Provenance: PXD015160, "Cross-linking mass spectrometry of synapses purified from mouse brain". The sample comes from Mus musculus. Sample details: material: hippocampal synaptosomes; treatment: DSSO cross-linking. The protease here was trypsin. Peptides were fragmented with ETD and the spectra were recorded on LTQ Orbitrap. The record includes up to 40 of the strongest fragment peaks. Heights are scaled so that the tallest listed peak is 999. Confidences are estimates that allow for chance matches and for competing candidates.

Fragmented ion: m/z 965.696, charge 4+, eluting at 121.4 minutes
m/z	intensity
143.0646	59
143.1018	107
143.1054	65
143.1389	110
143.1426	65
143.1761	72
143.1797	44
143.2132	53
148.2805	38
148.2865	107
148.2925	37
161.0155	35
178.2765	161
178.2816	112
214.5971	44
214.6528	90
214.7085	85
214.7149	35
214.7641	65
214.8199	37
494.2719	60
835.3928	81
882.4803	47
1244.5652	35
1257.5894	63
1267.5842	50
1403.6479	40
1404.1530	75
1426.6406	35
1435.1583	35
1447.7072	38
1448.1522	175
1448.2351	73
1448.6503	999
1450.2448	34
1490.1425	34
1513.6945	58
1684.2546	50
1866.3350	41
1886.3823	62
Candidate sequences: {"IVWESLHNVDGDGNFC(cam)DSEFHLRPPSDPETVYK": 0.60}
Matched peaks:
143.0646	59	unassigned
143.1018	107	unassigned
143.1054	65	unassigned
143.1389	110	unassigned
143.1426	65	unassigned
143.1761	72	unassigned
143.1797	44	unassigned
143.2132	53	unassigned
148.2805	38	unassigned
148.2865	107	unassigned
148.2925	37	unassigned
161.0155	35	unassigned
178.2765	161	unassigned
178.2816	112	unassigned
214.5971	44	unassigned
214.6528	90	unassigned
214.7085	85	unassigned
214.7149	35	unassigned
214.7641	65	unassigned
214.8199	37	unassigned
494.2719	60	z4
835.3928	81	z7
882.4803	47	c7
1244.5652	35	unassigned
1257.5894	63	unassigned
1267.5842	50	unassigned
1403.6479	40	unassigned
1404.1530	75	unassigned
1426.6406	35	unassigned
1435.1583	35	unassigned
1447.7072	38	unassigned
1448.1522	175	unassigned
1448.2351	73	unassigned
1448.6503	999	unassigned
1450.2448	34	unassigned
1490.1425	34	z26(2+)
1513.6945	58	c26(2+)
1684.2546	50	c29(2+)
1866.3350	41	unassigned
1886.3823	62	unassigned